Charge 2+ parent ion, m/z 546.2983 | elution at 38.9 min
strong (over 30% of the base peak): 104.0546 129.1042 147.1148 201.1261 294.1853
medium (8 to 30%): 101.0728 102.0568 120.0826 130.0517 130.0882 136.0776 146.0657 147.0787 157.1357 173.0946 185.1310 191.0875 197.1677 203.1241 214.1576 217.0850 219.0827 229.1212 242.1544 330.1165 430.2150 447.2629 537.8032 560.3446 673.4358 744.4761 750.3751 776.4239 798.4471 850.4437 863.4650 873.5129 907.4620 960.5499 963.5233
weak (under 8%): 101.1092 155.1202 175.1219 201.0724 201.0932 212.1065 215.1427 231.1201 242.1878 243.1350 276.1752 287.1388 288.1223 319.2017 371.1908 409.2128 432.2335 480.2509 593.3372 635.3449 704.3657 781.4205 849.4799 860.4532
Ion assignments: 147.1148: y1 +K, 319.2017: y3 +AT, 447.2629: y4 +Q, 560.3446: y5 +L, 673.4358: y6 +I, 744.4761: y7 +A, 873.5129: y8 +E, 960.5499: y9 +S, 219.0827: b2 +MS, 129.1042: y1-H2O, 130.0882: y1-NH3, 201.0724: b2-H2O, 330.1165: b3-H2O, 191.0875: a2, 288.1223: internal SEA, 101.0728: imm Q, 101.1092: imm K, 102.0568: imm E, 104.0546: imm M
Putative peptide: MSEAILQATK (confidence 99%)
Molecular formula: C46H82N12O16S
Share of listed intensity explained: 39%
Cleavages seen: 8 of 9
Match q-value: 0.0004

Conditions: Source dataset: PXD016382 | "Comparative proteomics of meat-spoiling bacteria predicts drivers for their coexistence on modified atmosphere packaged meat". Recorded for this sample: material: bacterial cells; medium: meat simulation medium; time: exponential growth phase. The protease used was trypsin. Instrument: Q Exactive HF-X (fragmentation by HCD).